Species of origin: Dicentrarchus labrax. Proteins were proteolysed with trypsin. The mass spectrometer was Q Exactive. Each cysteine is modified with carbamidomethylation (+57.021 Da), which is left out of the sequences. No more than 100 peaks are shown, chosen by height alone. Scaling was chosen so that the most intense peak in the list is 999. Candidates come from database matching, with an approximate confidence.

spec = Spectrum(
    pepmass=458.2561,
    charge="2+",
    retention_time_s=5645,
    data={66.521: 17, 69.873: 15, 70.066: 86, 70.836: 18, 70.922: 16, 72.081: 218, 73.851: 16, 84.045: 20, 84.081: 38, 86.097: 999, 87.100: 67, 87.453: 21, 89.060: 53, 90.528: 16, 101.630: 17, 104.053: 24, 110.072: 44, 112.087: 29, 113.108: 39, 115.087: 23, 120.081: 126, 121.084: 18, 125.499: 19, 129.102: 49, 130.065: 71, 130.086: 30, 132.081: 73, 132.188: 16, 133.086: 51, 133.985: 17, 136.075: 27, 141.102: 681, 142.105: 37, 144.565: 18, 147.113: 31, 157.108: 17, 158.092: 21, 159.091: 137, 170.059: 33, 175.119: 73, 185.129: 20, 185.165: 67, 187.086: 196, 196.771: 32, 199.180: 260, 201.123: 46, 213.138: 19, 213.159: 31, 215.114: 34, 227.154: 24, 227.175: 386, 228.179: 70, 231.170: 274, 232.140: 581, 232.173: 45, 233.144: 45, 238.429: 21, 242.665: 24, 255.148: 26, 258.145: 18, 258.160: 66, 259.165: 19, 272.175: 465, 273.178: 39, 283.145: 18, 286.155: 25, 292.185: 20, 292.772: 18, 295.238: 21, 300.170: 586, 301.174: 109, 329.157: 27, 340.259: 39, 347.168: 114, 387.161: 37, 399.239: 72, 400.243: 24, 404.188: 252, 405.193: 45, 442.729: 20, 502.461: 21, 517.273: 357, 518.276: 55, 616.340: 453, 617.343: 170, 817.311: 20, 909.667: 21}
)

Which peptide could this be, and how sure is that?
LWVLGN[+0.9840]GR (99%)

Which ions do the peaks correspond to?
ion	m/z
y1	175.119
y2	232.140
y3	347.168
y4	404.188
y5	517.273
y6	616.340
b2	300.170
b3	399.239
y1-H2O	157.108
y1-NH3	158.092
y2-NH3	215.114
y3-H2O	329.157
y4-NH3	387.161
a2	272.175
internal VL-CO	185.165
internal VL	213.159
internal WV-CO	258.160
internal WV	286.155
imm. V	72.081
imm. L/I	86.097
imm. R-NH3	112.087
imm. W	159.091
imm. L/I iso1	87.100
y2 iso1	233.144
internal WV-CO iso1	259.165
a2 iso1	273.178
b2 iso1	301.174
b3 iso1	400.243
y4 iso1	405.193
y5 iso1	518.276
y6 iso1	617.343

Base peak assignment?
Identity of m/z 86.097: imm. L/I - the immonium ion of leucine or isoleucine.

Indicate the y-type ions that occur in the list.
y1, y2, y3, y4, y5 and y6.